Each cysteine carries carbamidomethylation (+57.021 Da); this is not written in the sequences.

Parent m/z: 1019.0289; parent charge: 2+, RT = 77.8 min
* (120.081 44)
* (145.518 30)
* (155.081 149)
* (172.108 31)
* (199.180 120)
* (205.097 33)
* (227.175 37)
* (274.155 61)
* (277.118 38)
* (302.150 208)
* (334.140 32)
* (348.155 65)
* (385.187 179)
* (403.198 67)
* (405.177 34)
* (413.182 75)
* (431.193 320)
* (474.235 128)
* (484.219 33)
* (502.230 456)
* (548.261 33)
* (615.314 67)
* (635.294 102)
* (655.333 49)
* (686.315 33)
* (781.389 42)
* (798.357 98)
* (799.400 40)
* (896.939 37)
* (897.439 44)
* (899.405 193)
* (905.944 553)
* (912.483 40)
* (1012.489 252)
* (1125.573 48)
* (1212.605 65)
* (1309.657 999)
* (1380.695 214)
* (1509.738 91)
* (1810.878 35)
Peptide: LIPGFEAPSILTYSMQNR
Conf.: very high
Modified residues: none
Calculated monoisotopic mass: 2036.0401 Da
Error: +1.5 ppm
Share of listed intensity explained: 85%
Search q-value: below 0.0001
Fragment assignments: 120.081 [immonium F], 155.081 [internal PG], 199.180 [a2], 205.097 [internal GF], 227.175 [b2], 277.118 [internal FE], 302.150 [internal PGF], 334.140 [internal GFE], 348.155 [internal FEA], 405.177 [internal GFEA], 431.193 [internal PGFE], 502.230 [internal PGFEA], 548.261 [y4], 635.294 [y5], 655.333 [y11++], 798.357 [y6], 896.939 [y16-H2O++], 897.439 [y16-NH3++], 899.405 [y7], 905.944 [y16++], 912.483 [b9], 1012.489 [y8], 1125.573 [y9], 1212.605 [y10], 1309.657 [y11], 1380.695 [y12], 1509.738 [y13], 1810.878 [y16]

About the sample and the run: Organisms in this study: Sulfurospirillum multivorans and Sulfurospirillum cavolei NBRC 109482. Proteins were subjected to digestion with trypsin. MS/MS on Orbitrap Fusion, fragmentation by HCD.